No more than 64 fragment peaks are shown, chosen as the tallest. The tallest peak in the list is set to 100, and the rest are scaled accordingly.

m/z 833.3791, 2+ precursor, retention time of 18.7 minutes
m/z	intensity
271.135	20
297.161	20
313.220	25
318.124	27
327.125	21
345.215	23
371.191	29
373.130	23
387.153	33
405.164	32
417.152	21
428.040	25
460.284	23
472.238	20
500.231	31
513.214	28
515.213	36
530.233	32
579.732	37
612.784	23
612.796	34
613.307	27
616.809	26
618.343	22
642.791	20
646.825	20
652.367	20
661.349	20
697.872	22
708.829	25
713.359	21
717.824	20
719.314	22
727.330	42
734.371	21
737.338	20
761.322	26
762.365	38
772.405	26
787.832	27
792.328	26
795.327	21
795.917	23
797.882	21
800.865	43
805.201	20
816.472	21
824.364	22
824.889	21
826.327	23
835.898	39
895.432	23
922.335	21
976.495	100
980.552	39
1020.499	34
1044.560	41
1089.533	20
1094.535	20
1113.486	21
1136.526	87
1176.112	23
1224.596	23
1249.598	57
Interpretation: AAC(+57.02)NIC(+57.02)TVDSDQLAK
Confidence in the match: 90%
PTMs: carbamidomethylation on C3 and carbamidomethylation on C6
Monoisotopic mass: 1664.7498 Da
Precursor mass error: -3.7 ppm
Share of listed intensity explained: 22%
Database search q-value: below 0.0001
Neutral mass: 1664.744 Da
Marked peaks: 976.495 -> y9 | 1136.526 -> y10 | 1249.598 -> y11 | 530.233 -> b5 | 513.214 -> b5-NH3 | 313.220 -> y3-H2O | 824.364 -> precursor-H2O^2+ | 417.152 -> b4 | 661.349 -> y6

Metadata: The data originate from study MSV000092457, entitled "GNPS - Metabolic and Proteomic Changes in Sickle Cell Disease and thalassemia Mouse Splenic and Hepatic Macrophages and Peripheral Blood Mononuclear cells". The sample comes from Mus musculus. Recorded for this sample: material: spleen macrophages; health: beta-thalassemia; genotype: Hbbth3/+ (heterozygous beta1/beta2 globin deletion). Digestion enzyme: trypsin. Acquired on timsTOF Pro 2.